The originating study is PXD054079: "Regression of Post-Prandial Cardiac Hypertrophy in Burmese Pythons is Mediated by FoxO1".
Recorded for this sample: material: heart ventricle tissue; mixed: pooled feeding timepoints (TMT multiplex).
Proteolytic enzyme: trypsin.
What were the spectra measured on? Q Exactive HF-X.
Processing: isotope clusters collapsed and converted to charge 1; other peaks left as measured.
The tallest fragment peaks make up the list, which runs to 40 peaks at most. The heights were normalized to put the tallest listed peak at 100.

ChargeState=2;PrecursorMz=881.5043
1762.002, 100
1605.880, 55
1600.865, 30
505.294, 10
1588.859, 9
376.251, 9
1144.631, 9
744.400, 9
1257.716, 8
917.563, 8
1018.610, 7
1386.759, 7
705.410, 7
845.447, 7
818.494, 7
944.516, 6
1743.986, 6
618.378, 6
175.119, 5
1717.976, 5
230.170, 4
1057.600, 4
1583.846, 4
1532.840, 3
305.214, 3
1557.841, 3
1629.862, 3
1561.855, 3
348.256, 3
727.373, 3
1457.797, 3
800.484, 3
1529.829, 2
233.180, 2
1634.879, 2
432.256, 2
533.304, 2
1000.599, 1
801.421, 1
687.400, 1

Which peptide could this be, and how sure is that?
#1 (tmtpro)-AELSLVTPNTGISR - 99%

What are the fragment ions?
175.12 -> y1, 432.26 -> y4, 533.30 -> y5, 744.40 -> y7, 845.45 -> y8, 944.52 -> y9, 1057.60 -> y10, 1144.63 -> y11, 1257.72 -> y12, 1386.76 -> y13, 376.25 -> b1, 505.29 -> b2, 618.38 -> b3, 705.41 -> b4, 818.49 -> b5, 917.56 -> b6, 1018.61 -> b7, 727.37 -> y7-NH3, 687.40 -> b4-H2O, 800.48 -> b5-H2O, 1000.60 -> b7-H2O, 348.26 -> a1, 1762.00 -> prec, 305.21 -> tag ion

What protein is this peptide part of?
Fructose-2,6-bisphosphatase TIGAR isoform X1 (TIGAR, A0A9F5JAR9), residues 229 to 242.

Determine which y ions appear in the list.
y1, y4, y5, y7, y8, y9, y10, y11, y12 and y13.

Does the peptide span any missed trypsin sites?
None.